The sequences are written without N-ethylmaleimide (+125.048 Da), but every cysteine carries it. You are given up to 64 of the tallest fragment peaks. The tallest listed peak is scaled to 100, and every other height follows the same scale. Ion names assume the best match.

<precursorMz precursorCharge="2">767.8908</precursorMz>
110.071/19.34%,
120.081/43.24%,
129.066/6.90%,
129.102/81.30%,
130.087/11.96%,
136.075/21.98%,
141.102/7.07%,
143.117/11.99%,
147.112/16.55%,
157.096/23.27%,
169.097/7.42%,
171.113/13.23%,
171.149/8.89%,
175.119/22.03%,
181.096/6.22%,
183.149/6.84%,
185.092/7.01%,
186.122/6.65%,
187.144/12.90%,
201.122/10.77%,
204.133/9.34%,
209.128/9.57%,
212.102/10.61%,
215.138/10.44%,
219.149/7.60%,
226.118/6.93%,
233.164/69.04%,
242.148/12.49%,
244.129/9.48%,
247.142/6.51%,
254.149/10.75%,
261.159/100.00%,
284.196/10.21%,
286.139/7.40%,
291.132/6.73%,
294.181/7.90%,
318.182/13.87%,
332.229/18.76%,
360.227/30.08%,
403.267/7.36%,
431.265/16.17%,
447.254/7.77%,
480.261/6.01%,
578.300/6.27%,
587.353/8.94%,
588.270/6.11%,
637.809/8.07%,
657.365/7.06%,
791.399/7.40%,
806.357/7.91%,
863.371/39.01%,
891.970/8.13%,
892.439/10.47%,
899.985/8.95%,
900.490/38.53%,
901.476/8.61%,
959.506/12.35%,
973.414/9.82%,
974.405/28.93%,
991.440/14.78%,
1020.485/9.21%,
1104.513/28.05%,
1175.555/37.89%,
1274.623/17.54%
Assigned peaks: 147.112 -> y1 +K, 204.133 -> y2 +G, 332.229 -> y3 +K, 447.254 -> y4 +D, 578.300 -> y5 +M, 806.357 -> y6 +C, 863.371 -> y7 +G, 991.440 -> y8 +Q, 1104.513 -> y9 +L, 1175.555 -> y10 +A, 1274.623 -> y11 +V, 637.809 -> y11++, 261.159 -> b2 +LF, 360.227 -> b3 +V, 431.265 -> b4 +A, 129.102 -> y1-H2O, 130.087 -> y1-NH3, 186.122 -> y2-H2O, 973.414 -> y8-H2O, 974.405 -> y8-NH3, 233.164 -> a2, 403.267 -> a4, 143.117 -> int. VA-CO, 171.113 -> int. VA, 219.149 -> int. FV-CO, 242.148 -> int. LQ, 244.129 -> int. DK, 247.142 -> int. FV, 284.196 -> int. VAL, 318.182 -> int. FVA, 120.081 -> immonium F
Possible peptides:
1. LFVALQGCMDKGK, probability 0.99
Modifications: only the fixed ones
Theoretical neutral mass: 1533.7684 Da
Mass error: -0.9 ppm
Backbone bonds with an ion: 11 of 12
Protein: Very long-chain specific acyl-CoA dehydrogenase, mitochondrial (Acadvl, P45953)
Residues: 470-482
Protein's organism: Rattus norvegicus
Neutral mass: 1533.767 Da
Order taken from the database: L1-F2

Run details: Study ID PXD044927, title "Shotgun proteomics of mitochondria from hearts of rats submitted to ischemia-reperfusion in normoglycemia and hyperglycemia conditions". The sample was sourced from Rattus norvegicus. Sample conditions: material: cardiac mitochondria; treatment: ex vivo ischemia-reperfusion; medium: hyperglycemic Krebs-Henseleit buffer. Protease for the digest: trypsin. These spectra were measured on Q Exactive HF.